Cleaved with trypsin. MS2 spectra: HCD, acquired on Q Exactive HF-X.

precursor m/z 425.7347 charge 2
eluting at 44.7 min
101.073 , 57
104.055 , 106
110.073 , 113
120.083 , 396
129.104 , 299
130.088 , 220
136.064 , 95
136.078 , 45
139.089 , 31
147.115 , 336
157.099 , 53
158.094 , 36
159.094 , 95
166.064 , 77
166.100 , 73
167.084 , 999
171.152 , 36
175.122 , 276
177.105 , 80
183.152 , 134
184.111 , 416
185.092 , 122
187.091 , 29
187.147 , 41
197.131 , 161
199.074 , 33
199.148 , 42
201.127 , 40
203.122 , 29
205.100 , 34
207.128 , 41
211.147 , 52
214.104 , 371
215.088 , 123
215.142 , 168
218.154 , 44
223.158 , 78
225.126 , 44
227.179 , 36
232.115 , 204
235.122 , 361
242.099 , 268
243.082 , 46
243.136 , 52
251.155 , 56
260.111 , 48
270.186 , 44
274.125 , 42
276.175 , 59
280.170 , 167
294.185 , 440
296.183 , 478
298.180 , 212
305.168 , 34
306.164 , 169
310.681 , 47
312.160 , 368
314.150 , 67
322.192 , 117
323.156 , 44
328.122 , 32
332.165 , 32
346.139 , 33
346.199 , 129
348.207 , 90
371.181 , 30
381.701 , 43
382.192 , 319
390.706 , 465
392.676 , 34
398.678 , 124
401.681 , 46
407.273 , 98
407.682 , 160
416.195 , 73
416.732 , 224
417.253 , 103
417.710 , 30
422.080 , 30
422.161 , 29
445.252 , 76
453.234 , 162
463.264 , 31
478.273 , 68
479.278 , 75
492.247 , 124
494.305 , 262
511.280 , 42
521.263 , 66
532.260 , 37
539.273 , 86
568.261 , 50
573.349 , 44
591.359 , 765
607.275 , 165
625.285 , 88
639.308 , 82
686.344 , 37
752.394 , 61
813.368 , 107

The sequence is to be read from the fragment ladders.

With a charge of 2+, the precursor at m/z 425.7347 amounts to 849.455 Da as a neutral molecule.

y series, read from the C-terminus, starting from water plus a proton (19.018):
y1 147.115: +128.097 = K
y2 294.185: +147.070 = F
y3 407.273: +113.088 = L/I
y4 494.305: +87.032 = S
y5 591.359: +97.054 = P
Interval from the last y ion to the full peptide (MH+): 259.10 = possibly C(+57.02) + V, or M + Q

These steps get as far as [gap 259.10]PSLFK, leaving the gaps open. Leu and Ile weigh the same, so both are written L.

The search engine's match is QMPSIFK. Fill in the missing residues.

259.10 Da is QM, whose residues add up to 259.099.
Calculated mass 849.442 Da; observed 849.455 Da.

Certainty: almost certain, 99%
Assigned peaks: a1 101.073; Imm-M 104.055; Imm-F 120.083; y1-H2O 129.104; y1-NH3 130.088; y1 147.115; a2 232.115; b2-H2O 242.099; b2-NH3 243.082; b2 260.111; y2-H2O 276.175; internal PSI-H2O 280.170; y2 294.185; y5(2+) 296.183; internal PSI 298.180; y3 407.273; precursor-H2O(2+) 416.732; internal PSIF 445.252; y4 494.305; b5-H2O 539.273; y5-H2O 573.349; y5 591.359; b6-H2O 686.344
Further peaks fit a co-eluting peptide: IPHISTGDMFR/3 at m/z 425.22, with y1 175.122; b2 211.147; y2 322.192; b3 348.207; y3 453.234; y4 568.261; y5 625.285; y7 813.368